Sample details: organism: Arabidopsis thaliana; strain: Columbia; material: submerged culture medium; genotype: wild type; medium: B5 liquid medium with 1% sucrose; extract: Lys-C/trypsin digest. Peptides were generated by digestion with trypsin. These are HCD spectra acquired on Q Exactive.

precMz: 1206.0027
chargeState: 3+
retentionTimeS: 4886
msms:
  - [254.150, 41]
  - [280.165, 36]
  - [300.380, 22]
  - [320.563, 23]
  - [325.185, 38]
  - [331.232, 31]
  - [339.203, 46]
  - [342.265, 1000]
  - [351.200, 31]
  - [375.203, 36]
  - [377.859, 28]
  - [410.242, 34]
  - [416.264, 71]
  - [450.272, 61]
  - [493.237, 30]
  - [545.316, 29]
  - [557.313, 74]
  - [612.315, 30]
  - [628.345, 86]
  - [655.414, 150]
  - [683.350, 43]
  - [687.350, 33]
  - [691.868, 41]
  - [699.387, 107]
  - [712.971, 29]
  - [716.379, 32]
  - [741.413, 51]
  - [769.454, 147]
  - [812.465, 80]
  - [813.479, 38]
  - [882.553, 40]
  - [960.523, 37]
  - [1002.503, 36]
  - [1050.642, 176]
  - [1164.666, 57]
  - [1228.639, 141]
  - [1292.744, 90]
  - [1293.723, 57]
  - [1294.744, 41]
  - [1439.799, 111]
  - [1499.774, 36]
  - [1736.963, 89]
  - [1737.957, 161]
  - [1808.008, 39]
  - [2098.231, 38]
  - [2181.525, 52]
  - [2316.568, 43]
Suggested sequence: APAVAFAALSSQNPGVITIAPTVFGANPAINPNILAK [0.90]
Formula: C166H267N43O47 | Error: +1.1 ppm | Backbone bonds with an ion: 17 of 36 | Measured neutral mass: 3614.986 Da | Order taken from the database: A1-V4, S10-N13, P14-I19, P21-V23, G25-A26, P28-A29, P32-I34, L35-K37
Peak assignments: 331.23 y3, 655.41 y6, 769.45 y7, 882.55 y8, 1050.64 y10, 1164.67 y11, 1292.74 y13, 1439.80 y14, 1736.96 y17, 1808.01 y18, 339.20 b4, 410.24 b5, 557.31 b6, 628.35 b7, 699.39 b8, 812.47 b9, 1228.64 b13, 254.15 int. PGV, 325.19 int. INP, 375.20 int. VFGA, 1737.96 y17 iso1